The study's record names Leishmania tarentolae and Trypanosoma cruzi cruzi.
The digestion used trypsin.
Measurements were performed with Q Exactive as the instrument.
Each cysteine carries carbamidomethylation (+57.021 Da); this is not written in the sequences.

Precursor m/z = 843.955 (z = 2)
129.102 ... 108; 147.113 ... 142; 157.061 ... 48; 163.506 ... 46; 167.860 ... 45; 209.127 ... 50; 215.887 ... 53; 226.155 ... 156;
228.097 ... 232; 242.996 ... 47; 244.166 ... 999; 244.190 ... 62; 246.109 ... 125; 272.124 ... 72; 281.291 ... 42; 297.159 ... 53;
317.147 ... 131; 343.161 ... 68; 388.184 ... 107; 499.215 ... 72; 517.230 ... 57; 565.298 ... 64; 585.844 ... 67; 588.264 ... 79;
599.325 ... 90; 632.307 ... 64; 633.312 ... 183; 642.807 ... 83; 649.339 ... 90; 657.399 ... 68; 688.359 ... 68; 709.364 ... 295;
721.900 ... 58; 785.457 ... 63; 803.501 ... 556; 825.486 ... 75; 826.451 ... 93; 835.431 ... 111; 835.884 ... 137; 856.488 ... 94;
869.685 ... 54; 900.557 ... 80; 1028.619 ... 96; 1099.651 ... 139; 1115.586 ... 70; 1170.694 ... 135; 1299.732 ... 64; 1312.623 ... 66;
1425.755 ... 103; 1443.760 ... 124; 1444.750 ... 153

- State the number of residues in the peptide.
  Its length is 17 residues.

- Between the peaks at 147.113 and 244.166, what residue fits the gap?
  The residue matching the gap of 97.053 is proline (P), residue mass 97.053.

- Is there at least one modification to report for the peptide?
  None.

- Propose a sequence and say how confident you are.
  SSAAAEAAQTKVQSIPK
Chance of being right: 0.99

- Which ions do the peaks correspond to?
  - 129.102: y1-H2O
- 147.113: y1
- 157.061: b2-H2O
- 226.155: y2-H2O
- 228.097: b3-H2O
- 244.166: y2
- 246.109: b3
- 272.124: AAE internal
- 317.147: b4
- 343.161: AAAE internal
- 388.184: b5
- 499.215: b6-H2O
- 517.230: b6
- 585.844: y11²⁺
- 588.264: b7
- 900.557: y8
- 1028.619: y9
- 1099.651: y10
- 1115.586: b12
- 1170.694: y11
- 1299.732: y12
- 1425.755: b15-H2O
- 1443.760: b15

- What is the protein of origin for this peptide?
  dihydrolipoyllysine-residue acetyltransferase (ECC02_005820, A0A7J6Y4U5, Trypanosoma cruzi), residues 197 to 213 (not unique: other genes encoding it, 2).